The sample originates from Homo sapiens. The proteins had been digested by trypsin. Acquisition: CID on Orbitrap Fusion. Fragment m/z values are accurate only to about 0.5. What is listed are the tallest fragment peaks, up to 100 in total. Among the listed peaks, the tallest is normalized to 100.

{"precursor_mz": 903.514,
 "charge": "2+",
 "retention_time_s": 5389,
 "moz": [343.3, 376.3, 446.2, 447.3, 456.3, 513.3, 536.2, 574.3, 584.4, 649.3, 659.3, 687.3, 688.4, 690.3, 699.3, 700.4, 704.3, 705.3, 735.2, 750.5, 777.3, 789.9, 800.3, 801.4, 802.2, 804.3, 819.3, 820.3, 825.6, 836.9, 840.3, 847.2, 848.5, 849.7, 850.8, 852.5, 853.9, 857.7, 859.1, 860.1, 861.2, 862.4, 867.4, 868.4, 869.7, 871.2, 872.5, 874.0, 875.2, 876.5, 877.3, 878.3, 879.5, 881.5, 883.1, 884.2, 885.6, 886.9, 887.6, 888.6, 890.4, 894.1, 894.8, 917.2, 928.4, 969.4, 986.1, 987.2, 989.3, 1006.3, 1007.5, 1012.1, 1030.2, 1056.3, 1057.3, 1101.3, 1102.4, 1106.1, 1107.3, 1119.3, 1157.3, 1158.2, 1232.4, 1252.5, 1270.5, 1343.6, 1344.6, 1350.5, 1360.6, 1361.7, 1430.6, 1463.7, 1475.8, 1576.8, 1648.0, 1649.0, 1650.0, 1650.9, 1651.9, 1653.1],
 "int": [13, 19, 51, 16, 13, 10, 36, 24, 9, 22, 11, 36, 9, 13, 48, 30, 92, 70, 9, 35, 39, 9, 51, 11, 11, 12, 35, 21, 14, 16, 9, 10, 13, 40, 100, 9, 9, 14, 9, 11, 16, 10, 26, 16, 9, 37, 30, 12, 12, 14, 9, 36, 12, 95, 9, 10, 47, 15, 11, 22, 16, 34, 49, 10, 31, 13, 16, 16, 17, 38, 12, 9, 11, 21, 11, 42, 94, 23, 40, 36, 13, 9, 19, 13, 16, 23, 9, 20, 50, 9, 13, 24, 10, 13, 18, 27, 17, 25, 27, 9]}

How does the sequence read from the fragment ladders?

The uncharged mass of the precursor at m/z 903.514 (2+) is 1805.013 Da.

Reading the y ions from the C-terminus, with water plus a proton (19.018) as the start:
y1 376.3: +357.3 = K(+229.16)
y2 536.2: +159.9 = C(+57.02)
y3 649.3: +113.1 = L/I
y4 750.5: +101.2 = T
y5 878.3: +127.8 = Q
y6 1006.3: +128.0 = Q
y 1360.6: +354.3 = an unresolved gap
y 1475.8: +115.2 = D
Subtracting the last y ion from MH+: 330.2 = T with the terminal +229.16

Reading from the N-terminal end, the b series starts at a proton (1.007):
b2 446.2: +445.2 = tentatively D + T, or E + S, after taking off the terminal +229.16, order unknown
b3 574.3: +128.1 = Q
b4 687.3: +113.0 = L/I
b5 800.3: +113.0 = L/I
b6 928.4: +128.1 = Q
b 1270.5: +342.1 = tentatively R + W, order unknown
b 1430.6: +160.1 = C(+57.02)
Subtracting water and the last b ion from MH+: 357.4 = K(+229.16)

[TMT6plex]-TDQLLQQTIC[Carbamidomethyl]K[TMT6plex] is the matched peptide, and its calculated mass is 1805.012 Da. Telling L from I takes more than these masses.

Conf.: 99%
Peak identities: 376.3 y1; 536.2 y2; 649.3 y3; 750.5 y4; 878.3 y5; 1006.3 y6; 1360.6 y9; 1475.8 y10; 446.2 b2; 574.3 b3; 687.3 b4; 800.3 b5; 928.4 b6; 1270.5 b9; 1430.6 b10; 1343.6 y9-NH3; 1252.5 b9-H2O; 659.3 a4; 894.1 parent-H2O²⁺; 447.3 b2 iso1; 688.4 b4 iso1; 801.4 b5 iso1; 879.5 y5 iso1; 1344.6 y9-NH3 iso1; 1361.7 y9 iso1